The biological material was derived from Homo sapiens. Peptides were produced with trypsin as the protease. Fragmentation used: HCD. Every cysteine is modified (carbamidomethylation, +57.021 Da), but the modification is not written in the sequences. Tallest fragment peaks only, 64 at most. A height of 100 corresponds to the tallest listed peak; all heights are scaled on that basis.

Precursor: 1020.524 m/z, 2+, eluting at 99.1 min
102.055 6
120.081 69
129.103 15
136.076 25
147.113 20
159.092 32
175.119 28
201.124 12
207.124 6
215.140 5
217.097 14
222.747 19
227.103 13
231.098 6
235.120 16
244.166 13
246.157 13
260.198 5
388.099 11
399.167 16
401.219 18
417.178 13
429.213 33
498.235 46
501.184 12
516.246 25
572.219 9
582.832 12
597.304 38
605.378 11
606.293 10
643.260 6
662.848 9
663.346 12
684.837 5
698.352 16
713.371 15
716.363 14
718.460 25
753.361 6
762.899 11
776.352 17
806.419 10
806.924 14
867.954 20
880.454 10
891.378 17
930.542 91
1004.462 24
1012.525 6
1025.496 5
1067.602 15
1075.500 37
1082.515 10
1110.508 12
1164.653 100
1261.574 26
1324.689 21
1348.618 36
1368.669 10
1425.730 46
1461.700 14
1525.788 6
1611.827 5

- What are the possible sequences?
  [Gln->pyro-Glu]-QGIFSVTCPHPDIFLVAR
Certainty: near certain

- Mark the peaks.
  y1: 175.119
y2: 246.157
y5: 605.378
y6: 718.460
y8: 930.542
y9: 1067.602
y10: 1164.653
y10²⁺: 582.832
y11: 1324.689
y11²⁺: 662.848
y12: 1425.730
y12²⁺: 713.371
y13²⁺: 762.899
y14: 1611.827
y14²⁺: 806.419
b4: 429.213
b5: 516.246
b7: 716.363
b10: 1110.508
b5-H2O: 498.235
b6-H2O: 597.304
b7-H2O: 698.352
a4: 401.219
a10: 1082.515
VT internal: 201.124
PH-CO internal: 207.124
PH internal: 235.120
imm F: 120.081
y11²⁺ isotope: 663.346
y14²⁺ isotope: 806.924